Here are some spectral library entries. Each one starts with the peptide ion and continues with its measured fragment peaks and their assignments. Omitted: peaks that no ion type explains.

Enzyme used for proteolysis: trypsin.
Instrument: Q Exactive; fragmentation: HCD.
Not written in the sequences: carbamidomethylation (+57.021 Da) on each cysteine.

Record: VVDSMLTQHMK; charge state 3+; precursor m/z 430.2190
1) (101.071,0.05) imm Q
2) (104.053,0.67) imm M
3) (110.071,0.23) imm H
4) (129.102,0.27) y1-H2O
5) (130.086,0.15) y1-NH3
6) (147.113,0.26) y1
7) (171.149,1.00) a2
8) (199.144,0.19) b2
9) (278.153,0.12) y2
10) (302.134,0.10) internal-VDS
11) (316.096,0.20) internal-DSM-H2O
12) (334.105,0.10) internal-DSM
13) (367.172,0.12) internal-TQH
14) (379.207,0.16) y6^2
15) (415.212,0.23) y3
16) (433.214,0.06) internal-SMLT
17) (480.257,0.05) internal-LTQH
18) (525.258,0.05) y4-H2O
19) (526.245,0.06) y4-NH3
20) (644.317,0.37) y5
21) (739.389,0.05) y6-H2O
22) (757.400,0.29) y6
23) (888.438,0.06) y7
Confidence in the match: 99%

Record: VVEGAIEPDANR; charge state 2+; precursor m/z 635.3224
1) (102.055,0.08) imm E
2) (157.133,0.05) internal-AI-CO
3) (158.092,0.04) y1-NH3
4) (169.061,0.04) internal-EG-H2O
5) (171.149,1.00) a2
6) (175.119,0.22) y1
7) (185.128,0.06) internal-AI
8) (187.071,0.09) internal-EG
9) (199.144,0.51) b2
10) (201.123,0.15) internal-VE-CO
11) (213.087,0.04) internal-PD
12) (215.139,0.04) internal-IE-CO
13) (229.118,0.22) internal-VE
14) (240.097,0.04) internal-EGA-H2O
15) (243.133,0.06) internal-IE
16) (258.108,0.17) internal-EGA
17) (286.139,0.09) internal-VEG
18) (289.162,0.04) y2
19) (328.187,0.04) b3
20) (357.176,0.17) internal-VEGA
21) (360.198,0.35) y3
22) (371.192,0.05) internal-EGAI
23) (428.249,0.05) a5
24) (456.244,0.08) b5
25) (555.250,0.06) y5-NH3
26) (572.278,0.73) y5
27) (683.308,0.06) y6-H2O
28) (701.320,0.30) y6
29) (814.404,0.27) y7
30) (885.442,0.08) y8
31) (942.462,0.27) y9
32) (1053.495,0.05) y10-H2O
33) (1071.505,0.28) y10
Confidence in the match: 90%

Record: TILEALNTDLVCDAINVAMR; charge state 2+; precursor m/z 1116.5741
1) (175.119,0.54) y1
2) (187.144,0.91) a2
3) (197.128,0.18) b2-H2O
4) (199.180,0.07) internal-IL-CO
5) (201.087,0.06) internal-EA
6) (201.123,0.16) internal-DL-CO
7) (215.139,1.00) b2
8) (216.098,0.26) internal-NT
9) (227.175,0.10) internal-IL
10) (228.134,0.18) internal-LN
11) (229.118,0.09) internal-DL
12) (243.133,0.53) internal-LE
13) (285.156,0.06) internal-NVA
14) (310.213,0.14) b3-H2O
15) (314.170,0.64) internal-LEA
16) (328.223,0.18) b3
17) (329.182,0.08) internal-LNT
18) (377.196,0.70) y3
19) (427.255,0.10) internal-ILEA
20) (439.255,0.10) b4-H2O
21) (457.265,0.26) b4
22) (476.265,0.21) y4
23) (500.307,0.07) a5
24) (510.292,0.39) b5-H2O
25) (528.304,0.29) b5
26) (590.309,0.55) y5
27) (623.376,0.08) b6-H2O
28) (641.387,0.07) b6
29) (774.428,0.58) y7
30) (889.456,0.17) y8
31) (1049.484,0.69) y9
32) (1148.556,0.47) y10
33) (1261.635,0.09) y11
34) (1376.667,0.19) y12
35) (1377.673,0.30) y12 isotope
36) (1477.709,0.26) y13
37) (1478.714,0.28) y13 isotope
38) (1574.733,0.06) y14-NH3
39) (1591.752,0.42) y14
40) (1592.753,0.49) y14 isotope
41) (1704.836,0.19) y15
Confidence in the match: 99%

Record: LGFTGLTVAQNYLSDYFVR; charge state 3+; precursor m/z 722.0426
1) (158.092,0.05) y1-NH3
2) (159.076,0.05) internal-TG
3) (171.113,0.14) b2
4) (173.128,0.23) internal-TV-CO
5) (175.119,0.52) y1
6) (183.113,0.10) internal-TV-H2O
7) (197.128,0.17) internal-LT-H2O
8) (200.103,0.25) internal-AQ
9) (201.123,0.25) internal-TV
10) (215.139,0.11) internal-LT
11) (243.109,0.10) internal-QN
12) (249.123,0.04) internal-FT
13) (250.118,0.16) internal-NY-CO
14) (254.150,0.15) internal-TGL-H2O
15) (257.161,0.12) y2-NH3
16) (272.160,0.14) internal-TGL
17) (274.187,0.09) y2
18) (278.113,0.05) internal-NY
19) (288.134,0.04) internal-GFT-H2O
20) (306.145,0.04) internal-GFT
21) (314.146,0.05) internal-AQN
22) (318.182,0.05) b3
23) (401.218,0.04) b4-H2O
24) (421.255,0.17) y3
25) (448.254,0.04) a5
26) (476.250,0.04) b5
27) (571.321,0.05) b6-H2O
28) (584.319,0.67) y4
29) (672.371,0.16) b7-H2O
30) (699.345,0.15) y5
31) (771.443,0.10) b8-H2O
32) (786.376,1.00) y6
33) (899.460,0.58) y7
34) (1062.523,0.12) y8
35) (1176.565,0.18) y9
Confidence in the match: 99%

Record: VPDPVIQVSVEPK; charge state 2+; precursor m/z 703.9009
1) (101.071,0.05) imm Q
2) (129.102,0.43) y1-H2O
3) (130.086,0.11) y1-NH3
4) (147.113,0.27) y1
5) (169.133,0.69) a2
6) (185.092,0.24) internal-PD-CO
7) (187.107,0.06) internal-VS
8) (197.128,0.61) b2
9) (200.139,0.05) internal-QV-CO
10) (213.087,1.00) internal-PD
11) (226.155,0.21) y2-H2O
12) (228.134,0.07) internal-QV
13) (242.150,0.10) internal-IQ
14) (244.165,0.94) y2
15) (294.144,0.04) b3-H2O
16) (310.139,0.11) internal-PDP
17) (310.212,0.13) internal-PVI
18) (312.155,0.47) b3
19) (341.218,0.07) internal-VIQ
20) (355.197,0.22) y3-H2O
21) (373.208,0.08) y3
22) (381.212,0.08) a4
23) (409.208,0.24) b4
24) (425.238,0.05) internal-DPVI
25) (438.271,0.16) internal-PVIQ
26) (472.277,0.06) y4
27) (480.281,0.07) a5
28) (508.276,0.06) b5
29) (522.292,0.08) internal-PDPVI
30) (537.340,0.10) internal-PVIQV
31) (548.324,0.58) y10^2
32) (559.308,0.22) y5
33) (650.350,0.05) internal-PDPVIQ
34) (654.364,0.11) y12^2
35) (654.865,0.11) y12^2 isotope
36) (658.377,0.16) y6
37) (749.419,0.07) b7
38) (769.410,0.07) y7-NH3
39) (786.434,0.24) y7
40) (899.518,0.36) y8
41) (998.588,0.09) y9
42) (1095.641,0.34) y10
43) (1210.668,0.12) y11
Confidence in the match: 99%